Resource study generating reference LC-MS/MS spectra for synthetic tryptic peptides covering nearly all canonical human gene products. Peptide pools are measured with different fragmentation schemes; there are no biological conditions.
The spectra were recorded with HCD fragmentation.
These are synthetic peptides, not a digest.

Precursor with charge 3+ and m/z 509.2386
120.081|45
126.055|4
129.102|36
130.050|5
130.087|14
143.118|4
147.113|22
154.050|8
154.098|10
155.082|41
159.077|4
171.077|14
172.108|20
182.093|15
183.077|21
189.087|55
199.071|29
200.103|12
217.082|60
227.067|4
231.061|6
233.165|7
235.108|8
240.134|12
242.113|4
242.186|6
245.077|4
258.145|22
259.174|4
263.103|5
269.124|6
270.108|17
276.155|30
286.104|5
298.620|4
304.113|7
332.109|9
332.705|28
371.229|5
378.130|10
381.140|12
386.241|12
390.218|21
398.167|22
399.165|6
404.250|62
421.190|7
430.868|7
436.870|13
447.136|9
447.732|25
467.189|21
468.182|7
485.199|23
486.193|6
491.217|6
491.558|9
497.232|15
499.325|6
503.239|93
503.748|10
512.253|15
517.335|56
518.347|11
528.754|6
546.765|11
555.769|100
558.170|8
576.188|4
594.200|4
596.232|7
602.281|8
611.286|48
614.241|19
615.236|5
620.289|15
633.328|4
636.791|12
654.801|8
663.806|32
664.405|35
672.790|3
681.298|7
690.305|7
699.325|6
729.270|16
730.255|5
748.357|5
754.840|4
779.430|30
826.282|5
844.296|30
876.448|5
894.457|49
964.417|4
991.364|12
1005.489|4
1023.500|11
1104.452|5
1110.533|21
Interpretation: QASESEDDFIKEK
Estimated confidence: 0.99
PTMs: none
Calculated mass: 1524.6944 Da
Precursor mass error: -0.3 ppm
Backbone bonds with an ion: 12 of 12
Precursor neutral mass: 1524.694 Da
Residues the ladder does not order: none
Peak annotations: y1 147.113, y2 276.155, y3 404.250, y4 517.335, y4++ 259.174, y5 664.405, y5++ 332.705, y6 779.430, y6++ 390.218, y7 894.457, y7++ 447.732, y8 1023.500, y8++ 512.253, y9 1110.533, y9++ 555.769, y10++ 620.289, y11++ 663.806, y12++ 699.325, b2 200.103, b12++ 690.305, y1-H2O 129.102, y1-NH3 130.087, y2-H2O 258.145, y3-H2O 386.241, y4-H2O 499.325, y7-H2O 876.448, y8-H2O 1005.489, y9-H2O++ 546.765, y10-H2O++ 611.286, y11-H2O++ 654.801, b2-H2O 182.093, b2-NH3 183.077, b3-H2O 269.124, b3-NH3 270.108, b4-H2O 398.167, b5-H2O 485.199, b6-H2O 614.241, b7-H2O 729.270, b7-NH3 730.255, b8-H2O 844.296, b9-H2O 991.364, b10-H2O 1104.452, b12-H2O++ 681.298, a2 172.108, prec-H2O+++ 503.239, internal-AS 159.077, internal-SE-CO 189.087, internal-SE-H2O 199.071, internal-SE 217.082, internal-ED-H2O 227.067, internal-DD 231.061, internal-DF-CO 235.108, internal-IK 242.186, internal-ED 245.077, internal-DF 263.103, internal-SES-H2O 286.104, internal-SES 304.113, internal-SED 332.109, internal-IKE 371.229, internal-DDF 378.130, internal-SEDD 447.136, internal-DDFI 491.217, Imm-F 120.081